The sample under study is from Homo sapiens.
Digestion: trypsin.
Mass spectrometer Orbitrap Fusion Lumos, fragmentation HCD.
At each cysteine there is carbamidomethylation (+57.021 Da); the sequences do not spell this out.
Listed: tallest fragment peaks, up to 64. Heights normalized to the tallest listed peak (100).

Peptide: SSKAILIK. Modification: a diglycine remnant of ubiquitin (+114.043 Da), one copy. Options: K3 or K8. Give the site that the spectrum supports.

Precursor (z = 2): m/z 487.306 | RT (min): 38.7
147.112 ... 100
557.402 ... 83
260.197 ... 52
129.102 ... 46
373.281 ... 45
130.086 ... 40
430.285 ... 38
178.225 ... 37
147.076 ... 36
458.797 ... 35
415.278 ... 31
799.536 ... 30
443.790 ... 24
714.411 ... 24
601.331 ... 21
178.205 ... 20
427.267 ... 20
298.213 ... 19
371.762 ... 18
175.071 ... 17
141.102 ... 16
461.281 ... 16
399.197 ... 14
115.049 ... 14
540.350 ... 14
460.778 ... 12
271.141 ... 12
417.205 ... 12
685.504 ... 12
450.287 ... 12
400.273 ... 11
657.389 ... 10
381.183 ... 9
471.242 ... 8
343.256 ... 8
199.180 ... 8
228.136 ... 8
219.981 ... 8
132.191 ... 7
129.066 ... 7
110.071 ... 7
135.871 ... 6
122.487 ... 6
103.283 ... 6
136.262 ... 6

The modification is located at K3, i.e. SSK[GG]AILIK. When tested against y1 at 147.112, y2 at 260.197 and y5 at 557.402, the placement at K3 holds and the placement at K8 does not.

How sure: secure, 99%
Labelled peaks:
| m/z | ion |
|---|---|
| 129.102 | y1-H2O |
| 130.086 | y1-NH3 |
| 147.076 | a2 |
| 147.112 | y1 |
| 175.071 | b2 |
| 260.197 | y2 |
| 298.213 | internal-AIL |
| 373.281 | y3 |
| 399.197 | b3-H2O |
| 400.273 | y6^2 |
| 417.205 | b3 |
| 427.267 | internal-K[GG]AI |
| 443.790 | y7^2 |
| 540.350 | internal-K[GG]AIL |
| 557.402 | y5 |
| 601.331 | b5 |
| 714.411 | b6 |
| 799.536 | y6 |